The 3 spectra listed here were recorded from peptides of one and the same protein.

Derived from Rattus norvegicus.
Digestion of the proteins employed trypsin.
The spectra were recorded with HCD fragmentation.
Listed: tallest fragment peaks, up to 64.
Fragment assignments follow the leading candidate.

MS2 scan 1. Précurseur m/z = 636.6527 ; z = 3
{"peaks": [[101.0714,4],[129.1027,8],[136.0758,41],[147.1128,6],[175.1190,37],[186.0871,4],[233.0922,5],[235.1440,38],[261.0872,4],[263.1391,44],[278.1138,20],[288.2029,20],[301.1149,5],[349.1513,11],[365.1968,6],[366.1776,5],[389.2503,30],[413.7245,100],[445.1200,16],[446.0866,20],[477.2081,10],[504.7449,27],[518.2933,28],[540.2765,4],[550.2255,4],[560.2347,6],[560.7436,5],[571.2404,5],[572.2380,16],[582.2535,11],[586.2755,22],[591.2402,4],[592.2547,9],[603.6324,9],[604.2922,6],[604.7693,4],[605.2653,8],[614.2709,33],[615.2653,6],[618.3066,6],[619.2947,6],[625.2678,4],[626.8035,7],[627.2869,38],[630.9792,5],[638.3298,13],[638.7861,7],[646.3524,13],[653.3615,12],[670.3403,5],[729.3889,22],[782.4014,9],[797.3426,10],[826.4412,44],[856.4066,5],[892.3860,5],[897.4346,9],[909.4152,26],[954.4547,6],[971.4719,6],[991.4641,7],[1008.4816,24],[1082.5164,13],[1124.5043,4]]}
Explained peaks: 175.12 y1 | 729.39 y6 | 365.20 y6++ | 826.44 y7 | 413.72 y7++ | 856.41 y15++ | 603.63 y16+++ | 540.28 b5 | 653.36 b6 | 782.40 b7 | 897.43 b8 | 954.45 b9 | 1082.52 b10 | 619.29 y11-H2O++ | 630.98 prec-NH3+++ | 301.11 DGQ internal | 101.07 imm. Q
Best candidate: VPSQQIEDGQPPEEAKR
ID confidence: firm
Alternative assignments: none close

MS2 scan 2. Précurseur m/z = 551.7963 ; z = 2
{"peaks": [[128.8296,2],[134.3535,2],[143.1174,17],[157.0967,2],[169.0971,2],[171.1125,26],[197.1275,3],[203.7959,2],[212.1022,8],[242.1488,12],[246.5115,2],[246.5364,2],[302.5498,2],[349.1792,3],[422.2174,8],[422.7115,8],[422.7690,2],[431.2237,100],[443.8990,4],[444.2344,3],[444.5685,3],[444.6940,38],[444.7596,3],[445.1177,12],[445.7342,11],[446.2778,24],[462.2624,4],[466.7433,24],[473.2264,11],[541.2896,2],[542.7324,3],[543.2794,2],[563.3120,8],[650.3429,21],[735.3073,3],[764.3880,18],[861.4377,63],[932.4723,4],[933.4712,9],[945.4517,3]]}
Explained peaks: 349.18 y3 | 462.26 y4 | 563.31 y5 | 650.34 y6 | 764.39 y7 | 861.44 y8 | 431.22 y8++ | 932.47 y9 | 466.74 y9++ | 171.11 b2 | 242.15 b3 | 422.22 y8-H2O++ | 422.71 y8-NH3++ | 143.12 a2 | 543.28 prec-NH3++ | 169.10 AP internal | 212.10 PN internal
Best candidate: GLAPNSTLSSR
ID confidence: firm
Alternative assignments: none close

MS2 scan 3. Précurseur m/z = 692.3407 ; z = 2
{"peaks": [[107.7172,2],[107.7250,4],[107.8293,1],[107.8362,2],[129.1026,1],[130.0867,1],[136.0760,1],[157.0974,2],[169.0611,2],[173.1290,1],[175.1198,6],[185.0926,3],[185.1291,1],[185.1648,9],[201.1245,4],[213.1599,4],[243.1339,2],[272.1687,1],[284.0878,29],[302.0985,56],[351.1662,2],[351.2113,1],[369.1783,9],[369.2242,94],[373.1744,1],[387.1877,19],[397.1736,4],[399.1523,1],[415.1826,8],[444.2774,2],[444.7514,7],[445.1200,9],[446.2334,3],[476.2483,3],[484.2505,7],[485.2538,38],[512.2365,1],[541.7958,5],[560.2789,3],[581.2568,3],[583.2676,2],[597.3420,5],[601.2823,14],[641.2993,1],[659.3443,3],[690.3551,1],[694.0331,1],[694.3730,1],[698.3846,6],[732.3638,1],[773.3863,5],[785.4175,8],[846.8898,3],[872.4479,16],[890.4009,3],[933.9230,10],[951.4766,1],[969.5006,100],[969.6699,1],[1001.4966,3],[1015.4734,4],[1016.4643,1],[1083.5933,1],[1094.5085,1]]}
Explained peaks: 175.12 y1 | 272.17 y2 | 369.22 y3 | 484.25 y4 | 597.34 y5 | 698.38 y6 | 785.42 y7 | 872.45 y8 | 969.50 y9 | 485.25 y9++ | 541.80 y10++ | 302.10 b3 | 415.18 b4 | 512.24 b5 | 351.21 y3-H2O | 476.25 y9-H2O++ | 169.06 b2-H2O | 284.09 b3-H2O | 397.17 b4-H2O | 581.26 b6-H2O | 1094.51 b11-H2O | 387.19 a4 | 157.10 PS-CO internal | 185.09 PS internal | 373.17 PSST internal | 601.28 PSSTLD internal
Best candidate: EGDLPSSTLDPPR
ID confidence: firm
Alternative assignments: none close

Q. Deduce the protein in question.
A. Ankyrin 3 (Ank3, A0ABK0M8U1).